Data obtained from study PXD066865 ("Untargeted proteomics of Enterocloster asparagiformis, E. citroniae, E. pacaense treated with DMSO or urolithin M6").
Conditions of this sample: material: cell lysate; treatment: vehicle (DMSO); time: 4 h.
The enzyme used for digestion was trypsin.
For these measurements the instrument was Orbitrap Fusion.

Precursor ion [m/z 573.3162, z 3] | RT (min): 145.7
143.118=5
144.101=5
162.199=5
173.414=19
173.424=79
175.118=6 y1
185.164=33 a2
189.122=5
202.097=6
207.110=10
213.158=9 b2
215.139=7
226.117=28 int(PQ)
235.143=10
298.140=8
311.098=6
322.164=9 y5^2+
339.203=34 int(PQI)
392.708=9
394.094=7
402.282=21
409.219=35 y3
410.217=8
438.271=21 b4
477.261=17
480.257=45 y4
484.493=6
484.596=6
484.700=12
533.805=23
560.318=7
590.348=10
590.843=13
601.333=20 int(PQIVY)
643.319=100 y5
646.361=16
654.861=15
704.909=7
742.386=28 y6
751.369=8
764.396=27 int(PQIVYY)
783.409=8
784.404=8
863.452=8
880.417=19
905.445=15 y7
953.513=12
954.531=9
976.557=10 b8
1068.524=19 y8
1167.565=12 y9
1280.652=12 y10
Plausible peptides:
1) LVPQIVYYVYAYAR: 99%
Theoretical neutral mass: 1716.9239 Da | Explained intensity: 53% | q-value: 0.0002 | From protein: Threonine synthase (thrC, A0ABV1D4H1) | Position in protein: 234-247 | Organism: Enterocloster hominis | Measured neutral mass: 1716.927 Da | Residues whose order the peaks leave open: L1-V2, P3-Q4, Y12-A13
Apparently also in the isolation window: GTLHLNDEVEIIGIHEDVRK (4+, m/z 572.56): 402.28: y3 | 751.37: b7 | 783.41: y6 | 880.42: b8 | 953.51: y8